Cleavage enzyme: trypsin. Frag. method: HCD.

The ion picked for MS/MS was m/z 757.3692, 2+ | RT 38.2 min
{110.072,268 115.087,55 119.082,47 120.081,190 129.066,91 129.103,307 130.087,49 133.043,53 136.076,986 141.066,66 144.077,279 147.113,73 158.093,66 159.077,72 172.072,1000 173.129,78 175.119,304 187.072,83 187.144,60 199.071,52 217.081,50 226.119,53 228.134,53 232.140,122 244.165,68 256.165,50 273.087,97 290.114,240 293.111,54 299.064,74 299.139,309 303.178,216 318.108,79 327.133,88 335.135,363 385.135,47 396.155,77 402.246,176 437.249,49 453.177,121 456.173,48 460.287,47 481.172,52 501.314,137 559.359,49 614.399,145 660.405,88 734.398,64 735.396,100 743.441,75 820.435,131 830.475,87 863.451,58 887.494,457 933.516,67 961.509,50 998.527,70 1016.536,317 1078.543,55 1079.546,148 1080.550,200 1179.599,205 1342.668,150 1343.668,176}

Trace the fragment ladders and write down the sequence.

With m/z 757.3692 and charge 2+, the precursor has a neutral mass of 1512.724 Da.

y ladder from the C-terminus, baseline water + proton = 19.018:
y1 175.119: +156.101 = R
y2 232.140: +57.021 = G
y3 303.178: +71.038 = A
y4 402.246: +99.068 = V
y5 501.314: +99.068 = V
y6 614.399: +113.085 = L/I
y7 743.441: +129.042 = E
y8 830.475: +87.034 = S
y9 887.494: +57.019 = G
y10 1016.536: +129.042 = E
y11 1179.599: +163.063 = Y
y12 1342.668: +163.069 = Y
Subtract the last y ion from the whole peptide (MH+): 171.06 = maybe G + N; order not shown

b ions: N-terminus first, starting mass one proton (1.007):
b? 172.072: +171.065 = maybe G + N; order not shown
b? 335.135: +163.063 = Y

Together the steps give {171.065}YYEGSELVVAGR, with each open stretch written as its mass. L is written for L/I.

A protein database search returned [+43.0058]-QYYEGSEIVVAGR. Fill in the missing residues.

[+43.0058]-Q weighs 171.064, for the gap of 171.065.
The peptide's calculated mass is 1512.721 Da.

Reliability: very high
Peak identities:
mz,ion
129.066,int(AG)
136.076,Y immonium
144.077,a1
158.093,y1-17
159.077,int(EG-28)
172.072,b1
175.119,y1
187.072,int(EG)
199.071,int(SE-18)
217.081,int(SE)
228.134,int(VAG)
232.140,y2
293.111,int(YE)
299.139,int(YY-28)
303.178,y3
318.108,b2-17
327.133,int(YY)
335.135,b2
402.246,y4
456.173,int(YYE)
481.172,b3-17
501.314,y5
614.399,y6
743.441,y7
830.475,y8
887.494,y9
998.527,y10-18
1016.536,y10
1179.599,y11
1342.668,y12
1343.668,y12+i